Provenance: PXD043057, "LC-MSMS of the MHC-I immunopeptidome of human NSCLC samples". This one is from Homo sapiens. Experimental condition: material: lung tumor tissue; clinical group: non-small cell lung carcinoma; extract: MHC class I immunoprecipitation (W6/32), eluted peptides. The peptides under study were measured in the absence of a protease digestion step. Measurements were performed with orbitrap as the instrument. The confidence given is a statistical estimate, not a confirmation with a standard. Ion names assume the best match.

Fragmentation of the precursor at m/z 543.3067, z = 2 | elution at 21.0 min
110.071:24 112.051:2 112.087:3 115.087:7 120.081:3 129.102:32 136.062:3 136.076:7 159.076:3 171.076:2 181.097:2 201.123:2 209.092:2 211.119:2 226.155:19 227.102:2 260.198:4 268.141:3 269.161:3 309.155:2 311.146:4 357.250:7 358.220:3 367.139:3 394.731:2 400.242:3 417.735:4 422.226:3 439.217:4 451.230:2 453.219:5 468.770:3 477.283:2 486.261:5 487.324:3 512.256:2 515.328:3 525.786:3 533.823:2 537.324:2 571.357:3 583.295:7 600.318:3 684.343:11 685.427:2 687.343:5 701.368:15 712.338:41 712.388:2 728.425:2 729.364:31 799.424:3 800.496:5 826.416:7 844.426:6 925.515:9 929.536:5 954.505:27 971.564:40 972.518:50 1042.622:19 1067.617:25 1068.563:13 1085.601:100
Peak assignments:
260.198  y2
357.250  y3
400.242  b3
600.318  b5
729.364  b6
826.416  b7
954.505  b8
512.256  b4-NH3
583.295  b5-NH3
712.338  b6-NH3
701.368  a6
1085.601  prec
112.087  immonium R-NH3
Sequences that fit:
#1 SRREAEPKL (confidence 99%)
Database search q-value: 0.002
Protein: E3 ubiquitin-protein ligase TRIM33 (TRIM33, Q9UPN9)
Position in protein: 134-142
Organism: Homo sapiens
Stretches of unproven order: S1-R3, E4-A5